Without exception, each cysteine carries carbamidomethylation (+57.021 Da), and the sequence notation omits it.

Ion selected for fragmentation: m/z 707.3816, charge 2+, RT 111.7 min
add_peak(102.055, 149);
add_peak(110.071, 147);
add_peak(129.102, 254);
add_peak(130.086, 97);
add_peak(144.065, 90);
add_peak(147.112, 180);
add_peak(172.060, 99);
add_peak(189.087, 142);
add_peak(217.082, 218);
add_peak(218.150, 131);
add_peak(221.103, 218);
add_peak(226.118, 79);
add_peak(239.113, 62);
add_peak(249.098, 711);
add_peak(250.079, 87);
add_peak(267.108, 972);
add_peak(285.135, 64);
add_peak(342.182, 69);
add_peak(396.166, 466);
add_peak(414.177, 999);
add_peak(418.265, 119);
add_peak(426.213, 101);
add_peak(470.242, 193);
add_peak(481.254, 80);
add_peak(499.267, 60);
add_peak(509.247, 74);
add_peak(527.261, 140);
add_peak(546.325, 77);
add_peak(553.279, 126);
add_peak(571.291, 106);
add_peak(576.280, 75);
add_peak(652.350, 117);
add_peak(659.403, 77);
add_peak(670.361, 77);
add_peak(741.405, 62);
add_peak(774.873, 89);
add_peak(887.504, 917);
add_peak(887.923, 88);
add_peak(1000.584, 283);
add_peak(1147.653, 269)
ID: EHFLPMLQTVAK (very strong, 99%)
Mods: none; Chemical formula: C65H104N16O17S; Calculated monoisotopic mass: 1412.7486 Da; Intensity explained: 80%; Protein match: Myosin light polypeptide 6 (MYL6, P60660); Location: 68-79
Matched peaks: 147.112 y1; 218.150 y2; 418.265 y4; 546.325 y5; 659.403 y6; 887.504 y8; 1000.584 y9; 1147.653 y10; 267.108 b2; 414.177 b3; 527.261 b4; 129.102 y1-H2O; 130.086 y1-NH3; 249.098 b2-H2O; 396.166 b3-H2O; 509.247 b4-H2O; 102.055 a1; 239.113 a2; 499.267 a4; 285.135 HF internal; 342.182 LPM internal; 470.242 PMLQ internal; 571.291 PMLQT internal; 670.361 PMLQTV internal; 110.071 imm H

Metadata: Species sampled: Homo sapiens. Experimental condition: material: saphenous vein tissue; clinical group: varicose vein; extract: 4 M guanidine hydrochloride extract. Precursors were fragmented using HCD.